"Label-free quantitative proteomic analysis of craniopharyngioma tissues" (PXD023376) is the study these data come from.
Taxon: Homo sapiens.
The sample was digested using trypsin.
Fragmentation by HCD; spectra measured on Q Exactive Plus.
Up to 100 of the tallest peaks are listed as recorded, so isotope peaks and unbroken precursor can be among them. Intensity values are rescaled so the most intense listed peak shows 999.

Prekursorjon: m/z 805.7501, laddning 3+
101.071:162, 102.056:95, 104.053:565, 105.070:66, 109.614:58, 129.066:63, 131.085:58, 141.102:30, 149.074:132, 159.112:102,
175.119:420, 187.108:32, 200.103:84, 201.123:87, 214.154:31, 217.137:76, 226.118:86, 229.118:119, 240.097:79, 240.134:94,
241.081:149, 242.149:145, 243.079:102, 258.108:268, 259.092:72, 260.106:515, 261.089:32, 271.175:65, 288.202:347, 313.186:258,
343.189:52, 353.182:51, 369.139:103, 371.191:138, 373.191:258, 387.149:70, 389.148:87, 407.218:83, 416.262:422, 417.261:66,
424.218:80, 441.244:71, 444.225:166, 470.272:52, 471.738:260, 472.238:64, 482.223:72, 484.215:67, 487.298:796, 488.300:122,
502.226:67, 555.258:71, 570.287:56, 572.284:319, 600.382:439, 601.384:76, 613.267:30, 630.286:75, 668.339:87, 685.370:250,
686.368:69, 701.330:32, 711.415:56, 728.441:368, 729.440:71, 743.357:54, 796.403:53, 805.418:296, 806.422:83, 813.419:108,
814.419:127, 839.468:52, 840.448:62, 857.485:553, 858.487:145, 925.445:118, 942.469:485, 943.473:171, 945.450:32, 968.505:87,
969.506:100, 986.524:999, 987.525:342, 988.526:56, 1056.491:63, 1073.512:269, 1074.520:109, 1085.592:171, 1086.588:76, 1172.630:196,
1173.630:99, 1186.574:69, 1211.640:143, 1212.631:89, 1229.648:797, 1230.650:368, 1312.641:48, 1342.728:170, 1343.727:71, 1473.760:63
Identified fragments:
- 175.119: y1 +R
- 288.202: y2 +L
- 416.262: y3 +Q
- 487.298: y4 +A
- 600.382: y5 +L
- 728.441: y6 +Q
- 857.485: y7 +E
- 986.524: y8 +E
- 1085.592: y9 +V
- 1172.630: y10 +S
- 1229.648: y11 +G
- 1342.728: y12 +I
- 1473.760: y13 +M
- 260.106: b2 +MQ
- 373.191: b3 +L
- 444.225: b4 +A
- 572.284: b5 +Q
- 685.370: b6 +I
- 813.419: b7 +Q
- 942.469: b8 +E
- 1073.512: b9 +M
- 271.175: y2-NH3
- 470.272: y4-NH3
- 711.415: y6-NH3
- 839.468: y7-H2O
- 840.448: y7-NH3
- 968.505: y8-H2O
- 969.506: y8-NH3
- 1211.640: y11-H2O
- 243.079: b2-NH3
- 555.258: b5-NH3
- 668.339: b6-NH3
- 796.403: b7-NH3
- 925.445: b8-NH3
- 1056.491: b9-NH3
- 1312.641: b12-H2O
- 159.112: internal-SV-CO
- 187.108: internal-SV
- 200.103: internal-AQ
- 201.123: internal-VE-CO
- 214.154: internal-QL-CO
- 229.118: internal-VE
- 240.097: internal-QE-H2O
- 241.081: internal-EE-H2O
- 242.149: internal-QL
- 258.108: internal-QE
- 259.092: internal-EE
- 261.089: internal-EM
- 313.186: internal-QLA
- 353.182: internal-IQE-H2O
- 369.139: internal-EEQ-H2O
- 371.191: internal-IQE
- 387.149: internal-EEQ
- 389.148: internal-QEM
- 441.244: internal-QLAQ
- 101.071: Imm-Q
- 102.056: Imm-E
- 104.053: Imm-M
- 417.261: y3 13C
- 488.300: y4 13C
- 601.384: y5 13C
- 686.368: b6 13C
- 729.440: y6 13C
- 858.487: y7 13C
- 943.473: b8 13C
- 987.525: y8 13C
- 988.526: y8 13C2
- 1074.520: b9 13C
- 1086.588: y9 13C
- 1173.630: y10 13C
- 1230.650: y11 13C
- 1343.727: y12 13C
Match: MQLAQIQEMIGSVEEQLAQLR - confident
Chemical formula: C102H175N29O34S2
Precursor mass error: -0.5 ppm
Share of listed intensity explained: 86%
Bonds covered: 19 of 20
From protein: Keratin, type I cytoskeletal 14 (KRT14, P02533)
Protein positions: 368-388